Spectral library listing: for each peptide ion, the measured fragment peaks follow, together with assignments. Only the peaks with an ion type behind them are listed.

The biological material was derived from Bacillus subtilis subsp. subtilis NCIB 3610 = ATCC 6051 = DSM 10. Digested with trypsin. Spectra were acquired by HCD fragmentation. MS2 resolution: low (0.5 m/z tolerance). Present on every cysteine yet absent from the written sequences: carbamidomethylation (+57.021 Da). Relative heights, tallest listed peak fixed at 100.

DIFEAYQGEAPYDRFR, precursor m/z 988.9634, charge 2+
201.09 <34> [a2]
211.11 <5> [b2-H2O]
229.19 <33> [b2]
322.16 <24> [y2]
348.19 <29> [a3]
358.16 <5> [b3-H2O]
376.11 <30> [b3]
377.08 <5> [b3 13C]
461.16 <21> [y3-NH3]
478.26 <89> [y3]
479.19 <12> [y3 13C]
505.18 <32> [b4]
506.15 <5> [b4 13C]
548.18 <7> [a5]
555.84 <9> [y9(2+)]
558.11 <6> [b5-H2O]
576.21 <38> [b5]
577.19 <6> [b5 13C]
619.91 <12> [y10(2+)]
701.21 <11> [y11(2+)]
736.91 <59> [y12(2+)]
739.22 <16> [b6]
801.37 <9> [y13(2+)]
853.34 <9> [y6]
854.30 <5> [y6 13C]
906.28 <9> [b8-H2O]
924.42 <22> [y7]
925.52 <5> [y7 13C]
931.55 <100> [y15(2+)]
1053.54 <9> [y8]
1093.40 <30> [y9-NH3]
1094.38 <12> [y9-NH3 13C]
1110.52 <6> [y9]
1124.39 <5> [b10]
Probability: 99%

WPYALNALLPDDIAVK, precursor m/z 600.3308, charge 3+
379.39 <60> [y7(2+)]
430.33 <15> [y4]
435.93 <13> [y8(2+)]
518.22 <14> [b4]
745.25 <15> [b6]
757.34 <100> [y7]
758.62 <36> [y14(2+)]
799.22 <17> [b7-NH3]
816.23 <35> [b7]
817.17 <14> [b7 13C]
870.39 <19> [y8]
929.30 <19> [b8]
Probability: 99%

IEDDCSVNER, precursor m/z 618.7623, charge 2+
215.18 <69> [a2]
243.09 <43> [b2]
304.13 <8> [y2]
330.23 <6> [a3]
358.21 <9> [b3]
400.22 <7> [y3-H2O]
418.19 <27> [y3]
419.20 <6> [y3 13C]
473.07 <7> [b4]
517.18 <15> [y4]
604.21 <31> [y5]
605.31 <7> [y5 13C]
764.15 <29> [y6]
765.13 <10> [y6 13C]
879.31 <28> [y7]
880.35 <8> [y7 13C]
977.38 <5> [y8-NH3]
994.36 <100> [y8]
995.43 <33> [y8 13C]
1123.39 <49> [y9]
1124.43 <16> [y9 13C]
Probability: 99%

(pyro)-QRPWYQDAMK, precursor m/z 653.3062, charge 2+
240.16 <4> [a2]
261.11 <100> [y2-NH3]
268.10 <9> [b2]
278.18 <6> [y2]
349.07 <6> [y3]
464.14 <5> [y4]
523.22 <3> [a4]
551.22 <5> [b4]
714.21 <4> [b5]
824.25 <4> [b6-H2O]
957.36 <20> [b7]
958.35 <5> [b7 13C]
1028.48 <9> [b8]
1029.36 <3> [b8 13C]
1038.35 <3> [y8]
1131.42 <4> [a9]
1159.53 <4> [b9]
Probability: 99%

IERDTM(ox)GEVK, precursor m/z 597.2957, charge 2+
228.16 <17> [y2-H2O]
246.19 <100> [y2]
371.24 <11> [a3]
476.24 <14> [y8(2+)]
514.16 <23> [b4]
579.28 <74> [y5]
580.22 <17> [y5 13C]
762.43 <11> [b6]
819.43 <17> [b7]
920.37 <16> [a8]
948.34 <93> [b8]
949.32 <37> [b8 13C]
1047.37 <37> [b9]
1048.42 <16> [b9 13C]
Probability: 99%